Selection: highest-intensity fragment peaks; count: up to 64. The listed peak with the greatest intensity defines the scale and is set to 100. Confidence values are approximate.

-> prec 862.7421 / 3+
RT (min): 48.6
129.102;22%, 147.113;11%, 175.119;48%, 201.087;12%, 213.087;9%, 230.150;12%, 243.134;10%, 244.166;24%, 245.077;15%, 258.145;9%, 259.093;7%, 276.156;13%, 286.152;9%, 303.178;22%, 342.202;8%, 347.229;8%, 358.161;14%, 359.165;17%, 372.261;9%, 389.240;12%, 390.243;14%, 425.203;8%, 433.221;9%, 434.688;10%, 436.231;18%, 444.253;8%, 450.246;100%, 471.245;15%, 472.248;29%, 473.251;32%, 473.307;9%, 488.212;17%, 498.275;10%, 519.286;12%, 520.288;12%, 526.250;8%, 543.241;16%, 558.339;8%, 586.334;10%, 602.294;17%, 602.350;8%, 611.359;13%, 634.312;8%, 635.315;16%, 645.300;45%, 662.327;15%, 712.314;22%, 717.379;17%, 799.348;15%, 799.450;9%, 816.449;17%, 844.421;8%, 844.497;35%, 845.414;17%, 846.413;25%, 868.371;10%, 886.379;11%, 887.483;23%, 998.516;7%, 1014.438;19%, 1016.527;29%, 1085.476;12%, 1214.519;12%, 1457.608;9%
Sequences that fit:
1. PPTETGESSQAEENIEAVDETKPK | confident, 99%
Modifications: none
Chemical formula: C107H172N28O46
Mass error: +2.5 ppm
Explained intensity: 29%
Bond coverage: 18 of 23
Protein: Neuromodulin (GAP43, P17677)
Order not shown by the fragments: P1-E4, G6-E7, E13-N14
Assigned peaks:
129.102: y1-H2O
147.113: y1
244.166: y2
372.261: y3
425.203: b4
473.307: y4
526.250: b5
602.350: y5
712.314: b7
717.379: y6
799.348: b8
816.449: y7
868.371: b9-H2O
886.379: b9
887.483: y8
998.516: y9-H2O
1014.438: b10
1016.527: y9
1085.476: b11
1214.519: b12
1457.608: b14

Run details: The sample is from Homo sapiens. Recorded for this sample: clinical group: histologically normal; time: fetal; material: brain; extract: basic reversed-phase peptide fractionation; method: basic reversed-phase fractionation, LTQ Orbitrap Elite; fraction: 16. For these spectra the fragmentation method was HCD.